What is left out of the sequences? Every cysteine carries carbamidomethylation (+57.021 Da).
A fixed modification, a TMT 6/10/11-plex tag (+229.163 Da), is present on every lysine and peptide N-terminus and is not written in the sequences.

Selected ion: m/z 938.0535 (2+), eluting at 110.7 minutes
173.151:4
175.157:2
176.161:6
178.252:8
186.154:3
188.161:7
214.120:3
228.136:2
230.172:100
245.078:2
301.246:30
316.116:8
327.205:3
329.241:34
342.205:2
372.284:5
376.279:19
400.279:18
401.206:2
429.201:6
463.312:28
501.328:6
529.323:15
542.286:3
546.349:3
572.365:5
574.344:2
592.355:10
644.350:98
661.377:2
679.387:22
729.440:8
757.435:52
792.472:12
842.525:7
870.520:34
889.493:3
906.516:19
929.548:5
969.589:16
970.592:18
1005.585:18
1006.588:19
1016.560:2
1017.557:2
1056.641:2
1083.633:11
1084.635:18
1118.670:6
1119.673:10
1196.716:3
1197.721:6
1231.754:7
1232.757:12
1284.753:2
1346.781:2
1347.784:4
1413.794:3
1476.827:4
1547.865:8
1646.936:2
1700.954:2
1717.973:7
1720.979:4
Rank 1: VAEDLIVNLSESK, 0.99
Modified residues: only the fixed ones
Chemical formula: C77[13C]8H145N17[15N]2O27
Matched intensity: 84%
Cleavages seen: 12 of 12
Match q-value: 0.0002
Protein match: Ferredoxin (Dhaf_3310, B8G2H8)
Location: 81-93
Order taken from the database: none
Ions assigned: 214.12 int. VN, 228.14 int. NL, 230.17 tag ion, 245.08 int. ED, 301.25 a_1, 316.12 int. AED, 327.21 int. IVN, 329.24 b_1, 342.21 int. DLI, 372.28 a_2, 376.28 y_1, 400.28 b_2, 429.20 int. AEDL, 463.31 y_2, 501.33 a_3, 529.32 b_3, 574.34 y_3-18, 592.36 y_3, 644.35 b_4, 661.38 y_4-18, 679.39 y_4, 729.44 a_5, 757.44 b_5, 792.47 y_5, 842.53 a_6, 870.52 b_6, 889.49 y_6-17, 906.52 y_6, 929.55 precursor-17^2+, 969.59 b_7, 970.59 b_7 M+1, 1005.59 y_7, 1006.59 y_7 M+1, 1083.63 b_8, 1118.67 y_8, 1196.72 b_9, 1231.75 y_9, 1346.78 y_10

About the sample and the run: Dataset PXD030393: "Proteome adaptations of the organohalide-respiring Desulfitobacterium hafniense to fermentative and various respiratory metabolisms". The origin of the sample is Desulfitobacterium hafniense DCB-2. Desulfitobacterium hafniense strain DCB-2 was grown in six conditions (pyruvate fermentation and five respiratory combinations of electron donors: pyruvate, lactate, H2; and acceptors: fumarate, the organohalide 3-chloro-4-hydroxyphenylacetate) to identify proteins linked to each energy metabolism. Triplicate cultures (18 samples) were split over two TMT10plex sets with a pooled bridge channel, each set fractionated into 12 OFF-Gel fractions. Experimental condition: strain: DCB-2; material: cells; extract: OFF-Gel peptide fraction; fraction: 01. Enzymatic digestion was performed using trypsin. The peptide ions were fragmented by HCD; the mass spectrometer was Orbitrap Fusion Lumos.